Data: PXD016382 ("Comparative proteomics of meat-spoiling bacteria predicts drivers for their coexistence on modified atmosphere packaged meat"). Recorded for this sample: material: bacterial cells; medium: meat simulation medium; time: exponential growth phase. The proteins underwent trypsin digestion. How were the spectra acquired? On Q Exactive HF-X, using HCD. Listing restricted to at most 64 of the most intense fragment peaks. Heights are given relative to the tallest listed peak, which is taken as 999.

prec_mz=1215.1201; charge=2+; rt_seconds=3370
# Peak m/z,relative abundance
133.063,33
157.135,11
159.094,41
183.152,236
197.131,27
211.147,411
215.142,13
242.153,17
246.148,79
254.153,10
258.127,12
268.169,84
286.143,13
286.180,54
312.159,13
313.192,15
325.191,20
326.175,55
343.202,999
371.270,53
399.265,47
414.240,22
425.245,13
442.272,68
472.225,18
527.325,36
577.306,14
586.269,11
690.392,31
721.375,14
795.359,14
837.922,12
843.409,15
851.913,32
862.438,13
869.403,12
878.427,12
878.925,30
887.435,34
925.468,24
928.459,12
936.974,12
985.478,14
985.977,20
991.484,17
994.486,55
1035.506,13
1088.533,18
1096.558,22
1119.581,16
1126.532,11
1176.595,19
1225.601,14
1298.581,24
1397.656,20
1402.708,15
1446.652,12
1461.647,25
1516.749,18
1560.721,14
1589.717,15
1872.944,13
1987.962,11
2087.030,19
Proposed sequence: LTAIQYGDEKGPENWAVDVPLN [very strong]
Modifications: none; Formula: C109H165N27O36; Intensity explained: 90%; Observed mass: 2428.226 Da
Fragment assignments: y3 at 343.20 | internal PL at 211.15 | internal PL-CO at 183.15 | b3-H2O at 268.17 | y2 at 246.15 | y4 at 442.27 | b18^2+ at 994.49 | y3-NH3 at 326.18 | b3 at 286.18 | a4 at 371.27 | b4 at 399.27 | Imm-W at 159.09 | b5 at 527.33 | b16^2+ at 887.44 | y1 at 133.06 | b15^2+ at 851.91 | b6 at 690.39 | b16-NH3^2+ at 878.93 | b2-H2O at 197.13 | internal TAIQ at 414.24 | y3-H2O at 325.19 | b18-NH3^2+ at 985.98 | b11 at 1176.60 | b19 at 2087.03 | b14 at 1516.75 | internal WAVD at 472.23 | b9 at 991.48 | internal IQ at 242.15 | b10 at 1119.58 | internal AIQ at 313.19 | b13 at 1402.71 | b15-NH3^2+ at 843.41 | b18-H2O^2+ at 985.48 | b8 at 862.44 | y4-NH3 at 425.25 | internal DVP at 312.16 | b2 at 215.14 | b19-NH3^2+ at 1035.51 | internal AVD at 286.14 | b17 at 1872.94 | b16-H2O^2+ at 878.43 | b17^2+ at 936.97 | internal WA at 258.13 | b17-NH3^2+ at 928.46 | b18 at 1987.96